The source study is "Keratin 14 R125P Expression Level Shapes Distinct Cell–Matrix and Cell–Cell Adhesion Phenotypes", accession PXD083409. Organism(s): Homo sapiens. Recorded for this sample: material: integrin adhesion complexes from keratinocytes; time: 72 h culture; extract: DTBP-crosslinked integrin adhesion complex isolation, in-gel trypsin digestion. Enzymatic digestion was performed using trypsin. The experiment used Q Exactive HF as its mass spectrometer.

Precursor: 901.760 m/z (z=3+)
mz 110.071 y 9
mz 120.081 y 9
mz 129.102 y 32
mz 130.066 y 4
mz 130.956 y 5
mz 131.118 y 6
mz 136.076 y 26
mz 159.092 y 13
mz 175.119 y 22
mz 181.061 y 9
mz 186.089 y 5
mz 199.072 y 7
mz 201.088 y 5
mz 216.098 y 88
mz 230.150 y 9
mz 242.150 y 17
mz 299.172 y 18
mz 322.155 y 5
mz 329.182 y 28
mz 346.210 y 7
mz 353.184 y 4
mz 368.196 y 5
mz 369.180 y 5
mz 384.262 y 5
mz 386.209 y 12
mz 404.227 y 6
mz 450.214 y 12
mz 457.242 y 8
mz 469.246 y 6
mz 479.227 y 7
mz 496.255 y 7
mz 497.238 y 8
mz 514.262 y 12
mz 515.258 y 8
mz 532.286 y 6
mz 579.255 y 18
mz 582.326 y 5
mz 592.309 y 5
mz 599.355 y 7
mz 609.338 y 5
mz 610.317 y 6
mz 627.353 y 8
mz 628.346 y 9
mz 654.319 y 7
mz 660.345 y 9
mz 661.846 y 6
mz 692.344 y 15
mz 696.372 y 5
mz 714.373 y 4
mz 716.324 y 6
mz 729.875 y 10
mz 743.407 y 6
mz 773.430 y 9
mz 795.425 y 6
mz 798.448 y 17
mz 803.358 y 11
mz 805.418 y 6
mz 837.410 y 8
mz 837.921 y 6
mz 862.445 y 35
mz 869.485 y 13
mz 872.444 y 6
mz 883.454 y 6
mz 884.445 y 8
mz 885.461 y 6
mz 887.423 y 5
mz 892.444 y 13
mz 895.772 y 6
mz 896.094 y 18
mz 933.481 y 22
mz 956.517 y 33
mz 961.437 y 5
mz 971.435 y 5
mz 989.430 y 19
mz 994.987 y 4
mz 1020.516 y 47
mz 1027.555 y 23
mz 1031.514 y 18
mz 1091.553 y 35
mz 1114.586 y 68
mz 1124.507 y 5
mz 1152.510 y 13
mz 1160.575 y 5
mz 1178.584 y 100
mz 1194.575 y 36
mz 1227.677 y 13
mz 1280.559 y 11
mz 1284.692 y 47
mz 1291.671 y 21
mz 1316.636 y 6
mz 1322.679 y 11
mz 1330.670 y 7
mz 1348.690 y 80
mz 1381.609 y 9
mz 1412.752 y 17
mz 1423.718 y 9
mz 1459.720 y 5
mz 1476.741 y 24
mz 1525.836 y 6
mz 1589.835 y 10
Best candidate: [Acetyl]-SRTEAESWYQTKYEELQQTAGR (prob. 0.30)
Precursor neutral mass: 2702.258 Da
Peak identities:
- 136.076: Imm-Y
- 159.092: Imm-W
- 175.119: y1
- 404.227: y4
- 515.258: y5-NH3
- 532.286: y5
- 579.255: int(WYQT)
- 660.345: y6
- 661.846: y11++
- 716.324: b6
- 773.430: y7
- 803.358: b7
- 896.094: parent-NH3+++
- 961.437: a8
- 971.435: b8-H2O
- 989.430: b8
- 1031.514: y9
- 1124.507: a9
- 1152.510: b9
- 1194.575: y10
- 1280.559: b10
- 1322.679: y11
- 1381.609: b11
- 1423.718: y12